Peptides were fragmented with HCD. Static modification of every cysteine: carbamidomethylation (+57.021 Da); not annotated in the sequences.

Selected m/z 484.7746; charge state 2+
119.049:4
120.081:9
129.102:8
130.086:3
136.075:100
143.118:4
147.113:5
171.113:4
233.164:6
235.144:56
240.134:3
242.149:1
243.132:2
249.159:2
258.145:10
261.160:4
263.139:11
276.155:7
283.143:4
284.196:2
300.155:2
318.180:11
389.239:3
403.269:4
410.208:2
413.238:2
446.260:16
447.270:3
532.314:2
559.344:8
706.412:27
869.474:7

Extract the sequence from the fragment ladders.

From precursor m/z 484.7746 and charge 2+, the neutral mass comes to 967.535 Da.

y ladder (C-terminus first), start = water + proton (19.018):
y1 147.113: +128.095 = K
y2 276.155: +129.042 = E
y3 389.239: +113.084 = L/I
y4 446.260: +57.021 = G
y5 559.344: +113.084 = L/I
y6 706.412: +147.068 = F
y7 869.474: +163.062 = Y
From the last y ion up to MH+: 99.07 = V

From a start of one proton (1.007), the b ions read from the N-terminal end:
b2 263.139: +262.132 = a gap that fits V + Y (order open)
b3 410.208: +147.069 = F

Record: peptide VYFLGLEK, matched; mass 967.538 Da, calculated. Caveat: nothing in these steps tells L from I.

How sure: secure, 99%
Peak assignments: 120.081 imm(F) | 129.102 y1-H2O | 130.086 y1-NH3 | 136.075 imm(Y) | 143.118 int. LG-CO | 147.113 y1 | 171.113 int. LG | 233.164 int. FL-CO | 235.144 a2 | 243.132 int. LE | 258.145 y2-H2O | 261.160 int. FL | 263.139 b2 | 276.155 y2 | 284.196 int. LGL | 300.155 int. GLE | 318.180 int. FLG | 389.239 y3 | 410.208 b3 | 413.238 int. LGLE | 446.260 y4 | 559.344 y5 | 706.412 y6 | 869.474 y7